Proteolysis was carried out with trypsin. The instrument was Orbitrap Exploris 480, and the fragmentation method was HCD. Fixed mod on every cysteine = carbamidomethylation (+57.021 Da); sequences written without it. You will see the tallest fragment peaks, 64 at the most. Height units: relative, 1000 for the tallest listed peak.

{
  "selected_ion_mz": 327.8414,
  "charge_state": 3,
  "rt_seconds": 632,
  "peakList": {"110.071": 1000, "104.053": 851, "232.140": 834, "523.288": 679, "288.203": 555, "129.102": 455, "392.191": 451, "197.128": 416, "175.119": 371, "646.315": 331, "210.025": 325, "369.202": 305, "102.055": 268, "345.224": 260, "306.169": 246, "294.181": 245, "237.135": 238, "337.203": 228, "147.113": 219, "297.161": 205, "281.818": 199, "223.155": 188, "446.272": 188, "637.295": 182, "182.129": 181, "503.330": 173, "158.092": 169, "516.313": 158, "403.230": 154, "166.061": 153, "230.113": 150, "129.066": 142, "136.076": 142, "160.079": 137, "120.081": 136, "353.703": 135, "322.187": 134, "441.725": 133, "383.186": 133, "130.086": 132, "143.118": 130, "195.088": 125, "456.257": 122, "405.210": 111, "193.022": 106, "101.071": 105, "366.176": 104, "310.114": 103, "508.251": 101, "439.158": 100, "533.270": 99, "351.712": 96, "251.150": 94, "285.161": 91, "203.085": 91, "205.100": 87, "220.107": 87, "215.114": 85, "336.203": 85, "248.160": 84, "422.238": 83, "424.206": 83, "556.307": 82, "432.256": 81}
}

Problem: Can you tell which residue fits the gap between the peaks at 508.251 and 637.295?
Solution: Between the peaks lies a gap of 129.044, matching glutamate (E), for which the residue mass is 129.043.

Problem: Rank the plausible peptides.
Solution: VVHGDELGR (confidence 0.99)

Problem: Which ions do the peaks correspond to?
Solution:
102.055 → imm E
110.071 → imm H
158.092 → y1-17
175.119 → y1
215.114 → y2-17
232.140 → y2
310.114 → internal HGD
336.203 → b3
345.224 → y3
383.186 → y7-18^2
392.191 → y7^2
439.158 → internal HGDE
441.725 → y8^2
456.257 → y4-18
508.251 → b5
637.295 → b6
646.315 → y6

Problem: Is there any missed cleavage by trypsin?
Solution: No missed cleavages.

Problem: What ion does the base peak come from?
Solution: The peak at m/z 110.071 belongs to imm H, i.e. the immonium ion of histidine.

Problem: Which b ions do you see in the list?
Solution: b3, b5 and b6.